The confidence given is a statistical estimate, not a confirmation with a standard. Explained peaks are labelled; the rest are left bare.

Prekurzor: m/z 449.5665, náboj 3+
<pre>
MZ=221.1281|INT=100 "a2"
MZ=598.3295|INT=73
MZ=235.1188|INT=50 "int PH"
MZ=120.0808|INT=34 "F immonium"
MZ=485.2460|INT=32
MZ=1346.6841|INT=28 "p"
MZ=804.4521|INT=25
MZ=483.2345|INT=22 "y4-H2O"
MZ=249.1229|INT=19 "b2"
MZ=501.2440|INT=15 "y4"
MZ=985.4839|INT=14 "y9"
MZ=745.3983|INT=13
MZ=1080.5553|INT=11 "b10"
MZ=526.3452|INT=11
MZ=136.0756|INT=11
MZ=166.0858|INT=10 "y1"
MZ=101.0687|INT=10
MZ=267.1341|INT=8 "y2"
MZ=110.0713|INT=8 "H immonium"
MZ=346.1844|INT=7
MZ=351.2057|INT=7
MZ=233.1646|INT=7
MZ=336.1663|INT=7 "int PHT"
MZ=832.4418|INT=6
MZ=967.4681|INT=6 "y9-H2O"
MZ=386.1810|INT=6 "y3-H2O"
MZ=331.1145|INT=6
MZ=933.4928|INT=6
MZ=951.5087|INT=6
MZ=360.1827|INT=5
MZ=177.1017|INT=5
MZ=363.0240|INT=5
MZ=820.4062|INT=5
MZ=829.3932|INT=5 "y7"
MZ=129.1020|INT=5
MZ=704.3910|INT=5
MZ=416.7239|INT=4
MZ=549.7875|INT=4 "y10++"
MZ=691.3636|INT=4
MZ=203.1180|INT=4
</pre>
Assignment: TFIGVGRDPHTF
Probability correct: 99%
Mods: none
Formula: C62H91N17O17
Monoisotopic mass: 1345.6779 Da
Precursor mass error: -0.2 ppm
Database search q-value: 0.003
Neutral mass: 1345.678 Da
Residues whose order the peaks leave open: T1-F2, G4-V5, G6-D8, P9-H10

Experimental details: The sample was sourced from Homo sapiens. Sample details: extract: MHC class I immunoprecipitated peptides. Undigested sample; no protease applied. The peptides were measured on orbitrap.